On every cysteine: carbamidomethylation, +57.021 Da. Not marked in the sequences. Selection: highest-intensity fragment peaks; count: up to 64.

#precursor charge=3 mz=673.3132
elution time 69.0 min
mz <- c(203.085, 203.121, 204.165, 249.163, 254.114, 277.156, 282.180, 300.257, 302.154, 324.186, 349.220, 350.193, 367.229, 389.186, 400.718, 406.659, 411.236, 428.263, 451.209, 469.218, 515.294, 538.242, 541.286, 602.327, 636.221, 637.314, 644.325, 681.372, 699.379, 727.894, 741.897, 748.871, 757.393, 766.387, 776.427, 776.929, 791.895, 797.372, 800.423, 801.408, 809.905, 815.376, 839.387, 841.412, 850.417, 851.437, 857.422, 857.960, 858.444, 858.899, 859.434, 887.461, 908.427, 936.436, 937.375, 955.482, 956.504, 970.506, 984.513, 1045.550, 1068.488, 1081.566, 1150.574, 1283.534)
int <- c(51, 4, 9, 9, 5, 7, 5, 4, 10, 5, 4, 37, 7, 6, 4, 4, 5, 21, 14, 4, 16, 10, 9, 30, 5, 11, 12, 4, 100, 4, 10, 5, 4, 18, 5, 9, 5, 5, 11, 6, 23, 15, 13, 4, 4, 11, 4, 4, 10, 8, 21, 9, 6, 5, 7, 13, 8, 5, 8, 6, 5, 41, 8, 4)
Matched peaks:
b2: 203.085
b3: 302.154
y7^2: 350.193
b4: 389.186
y8^2: 400.718
y4-17: 411.236
y4: 428.263
internal-SPFH: 469.218
y5: 515.294
y11^2: 541.286
y6: 602.327
y13-98^2: 644.325
y7-18: 681.372
y7: 699.379
y15-98^2: 766.387
y8: 800.423
y16-98^2: 809.905
y15^2: 815.376
b8-98: 839.387
y16^2: 858.899
y17-98^2: 859.434
y9: 887.461
y17^2: 908.427
b9-98: 936.436
y10: 984.513
y11: 1081.566
First choice: AMVSPFHS[Phospho]PPSTPSSPGVR (confidence 99%)
Formula: C85H133N24O29PS
Cleavages seen: 11 of 18
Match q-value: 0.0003
Organism: Homo sapiens
Observed mass: 2016.918 Da
Order not shown by the fragments: A1-M2, P5-S8, P16-R19

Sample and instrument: Source organism: Homo sapiens. The enzyme used for digestion was trypsin. Note that the data were acquired on Q Exactive HF-X with HCD fragmentation.